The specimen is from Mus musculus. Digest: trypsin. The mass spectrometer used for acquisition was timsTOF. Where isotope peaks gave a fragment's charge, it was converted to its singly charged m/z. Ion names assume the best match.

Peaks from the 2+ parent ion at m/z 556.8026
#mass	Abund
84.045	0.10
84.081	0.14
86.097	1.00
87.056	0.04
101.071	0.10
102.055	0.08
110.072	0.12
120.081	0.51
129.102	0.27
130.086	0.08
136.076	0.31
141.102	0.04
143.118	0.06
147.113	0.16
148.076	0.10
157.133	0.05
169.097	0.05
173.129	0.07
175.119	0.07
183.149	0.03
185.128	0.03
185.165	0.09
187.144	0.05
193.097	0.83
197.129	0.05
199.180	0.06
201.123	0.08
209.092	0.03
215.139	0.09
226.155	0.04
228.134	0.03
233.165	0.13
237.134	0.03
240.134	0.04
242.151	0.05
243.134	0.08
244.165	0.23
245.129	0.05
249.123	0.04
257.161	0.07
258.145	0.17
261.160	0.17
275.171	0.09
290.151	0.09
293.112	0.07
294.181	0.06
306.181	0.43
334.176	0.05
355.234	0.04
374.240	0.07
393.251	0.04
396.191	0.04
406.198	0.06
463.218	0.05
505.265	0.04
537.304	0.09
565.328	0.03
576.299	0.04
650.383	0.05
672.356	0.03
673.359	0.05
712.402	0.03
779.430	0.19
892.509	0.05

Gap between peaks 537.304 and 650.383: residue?
Difference 113.079, in line with leucine or isoleucine (L/I) (residue mass 113.084).

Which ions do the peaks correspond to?
147.11 -> y1 +K, 275.17 -> y2 +Q, 374.24 -> y3 +V, 537.30 -> y4 +Y, 650.38 -> y5 +I, 779.43 -> y6 +E, 892.51 -> y7 +I, 334.18 -> b2 +[Carbamidomethyl]-YI, 463.22 -> b3 +E, 576.30 -> b4 +I, 129.10 -> y1-H2O, 130.09 -> y1-NH3, 257.16 -> y2-H2O, 258.15 -> y2-NH3, 193.10 -> a1, 306.18 -> a2, 215.14 -> internal IE-CO, 228.13 -> internal VQ, 243.13 -> internal IE, 406.20 -> internal EIY, 505.27 -> internal EIYV, 84.05 -> imm. E-H2O, 84.08 -> imm. K-NH3, 86.10 -> imm. L/I, 101.07 -> imm. Q, 102.06 -> imm. E, 136.08 -> imm. Y

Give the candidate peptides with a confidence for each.
1. [Carbamidomethyl]-YIEIYVQK - very likely

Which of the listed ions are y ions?
y1, y2, y3, y4, y5, y6 and y7.

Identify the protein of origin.
Clathrin heavy chain 1 (Cltc, Q68FD5), residues 799 to 806; it is shared, with other genes numbering 1.

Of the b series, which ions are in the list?
b2, b3 and b4.